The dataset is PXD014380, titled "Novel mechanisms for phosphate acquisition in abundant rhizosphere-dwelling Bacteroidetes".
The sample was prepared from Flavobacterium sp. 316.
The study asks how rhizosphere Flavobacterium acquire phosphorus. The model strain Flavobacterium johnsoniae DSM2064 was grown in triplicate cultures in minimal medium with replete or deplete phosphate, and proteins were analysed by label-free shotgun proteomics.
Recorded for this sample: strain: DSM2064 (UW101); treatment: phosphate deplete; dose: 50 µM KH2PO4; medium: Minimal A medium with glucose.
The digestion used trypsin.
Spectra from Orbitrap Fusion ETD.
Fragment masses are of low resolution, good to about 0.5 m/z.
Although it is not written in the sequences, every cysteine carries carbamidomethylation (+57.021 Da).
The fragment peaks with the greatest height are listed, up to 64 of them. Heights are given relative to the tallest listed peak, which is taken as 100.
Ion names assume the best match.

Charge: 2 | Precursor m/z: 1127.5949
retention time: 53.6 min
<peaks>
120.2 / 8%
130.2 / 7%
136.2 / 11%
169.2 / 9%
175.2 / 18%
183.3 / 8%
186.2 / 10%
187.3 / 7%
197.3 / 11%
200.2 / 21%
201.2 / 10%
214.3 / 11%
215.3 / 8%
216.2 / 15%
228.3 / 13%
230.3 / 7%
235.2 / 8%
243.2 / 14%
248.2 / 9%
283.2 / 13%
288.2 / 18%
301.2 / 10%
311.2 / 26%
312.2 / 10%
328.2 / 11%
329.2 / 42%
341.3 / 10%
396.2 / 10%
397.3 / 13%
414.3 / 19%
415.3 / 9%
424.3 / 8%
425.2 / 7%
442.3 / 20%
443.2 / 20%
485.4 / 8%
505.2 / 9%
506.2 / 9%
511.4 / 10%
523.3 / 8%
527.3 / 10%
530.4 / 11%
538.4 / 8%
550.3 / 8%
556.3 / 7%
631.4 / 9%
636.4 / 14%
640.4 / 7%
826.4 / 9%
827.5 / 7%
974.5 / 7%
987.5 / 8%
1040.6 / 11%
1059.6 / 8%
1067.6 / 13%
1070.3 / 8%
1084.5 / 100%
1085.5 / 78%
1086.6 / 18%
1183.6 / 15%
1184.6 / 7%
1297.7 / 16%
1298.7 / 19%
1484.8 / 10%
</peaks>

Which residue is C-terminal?
Arginine, symbol R.

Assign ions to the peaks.
y1 +R 175.2, y2 +L 288.2, y4 +LE 530.4, y5 +T 631.4, y8 +NNQ 987.5, y9 +P 1084.5, y10 +V 1183.6, y11 +N 1297.7, b3 +LTN 329.2, b4 +I 442.3, y9-NH3 1067.6, y11-H2O^2 640.4, b2-H2O 197.3, b3-H2O 311.2, b4-H2O 424.3, b5-NH3 538.4, a3 301.2, a4 414.3, a5 527.3, y9 isotope 1085.5, y10 isotope 1184.6

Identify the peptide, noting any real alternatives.
1. LTNILSEWNVPNNQTLELR | confident, 99%

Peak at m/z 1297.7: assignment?
m/z 1297.7, ion y11, the last 11 residues (NVPNNQTLELR), charge 1+.

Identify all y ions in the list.
y1, y2, y4, y5, y8, y9, y10 and y11.

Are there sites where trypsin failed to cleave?
No missed cleavages.

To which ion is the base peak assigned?
What appears at m/z 1084.5 is y9, namely the last 9 residues (PNNQTLELR), charge 1+.